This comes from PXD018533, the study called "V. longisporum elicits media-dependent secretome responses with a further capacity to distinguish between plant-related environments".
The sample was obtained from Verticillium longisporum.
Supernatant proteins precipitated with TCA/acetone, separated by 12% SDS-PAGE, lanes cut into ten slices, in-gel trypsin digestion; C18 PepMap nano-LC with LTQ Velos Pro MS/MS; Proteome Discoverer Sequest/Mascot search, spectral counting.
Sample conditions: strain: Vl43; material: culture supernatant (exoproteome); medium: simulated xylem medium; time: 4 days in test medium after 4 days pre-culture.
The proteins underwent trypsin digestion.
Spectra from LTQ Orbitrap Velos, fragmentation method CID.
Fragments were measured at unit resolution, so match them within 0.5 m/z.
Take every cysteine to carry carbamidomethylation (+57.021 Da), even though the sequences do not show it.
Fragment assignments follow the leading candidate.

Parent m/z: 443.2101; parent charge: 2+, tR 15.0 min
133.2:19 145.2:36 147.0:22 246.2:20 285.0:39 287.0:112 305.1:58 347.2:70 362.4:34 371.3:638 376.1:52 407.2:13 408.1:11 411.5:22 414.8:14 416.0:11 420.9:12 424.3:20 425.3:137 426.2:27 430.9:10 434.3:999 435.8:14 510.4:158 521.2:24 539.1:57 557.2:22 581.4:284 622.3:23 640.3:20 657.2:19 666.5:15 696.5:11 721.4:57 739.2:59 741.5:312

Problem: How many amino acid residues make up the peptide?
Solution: Length: 8 residues.

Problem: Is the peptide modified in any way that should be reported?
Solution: None.

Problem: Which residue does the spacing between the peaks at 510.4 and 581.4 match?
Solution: Gap of 71.0 observed, consistent with residue mass 71.0 for alanine (A).

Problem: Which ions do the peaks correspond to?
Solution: 147.0: y1 | 246.2: y2 | 347.2: y3 | 510.4: y4 | 581.4: y5 | 741.5: y6 | 371.3: y6^2+ | 145.2: b2 | 305.1: b3 | 376.1: b4 | 539.1: b5 | 739.2: b7 | 287.0: b3-18 | 521.2: b5-18 | 622.3: b6-18 | 721.4: b7-18 | 434.3: prec-18^2+

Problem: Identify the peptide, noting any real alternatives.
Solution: GSCAYTVK
Confidence: firm, 99%

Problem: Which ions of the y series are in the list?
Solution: y1, y2, y3, y4, y5 and y6.

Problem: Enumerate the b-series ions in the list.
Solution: b2, b3, b4, b5 and b7.

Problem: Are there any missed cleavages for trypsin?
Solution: There are none.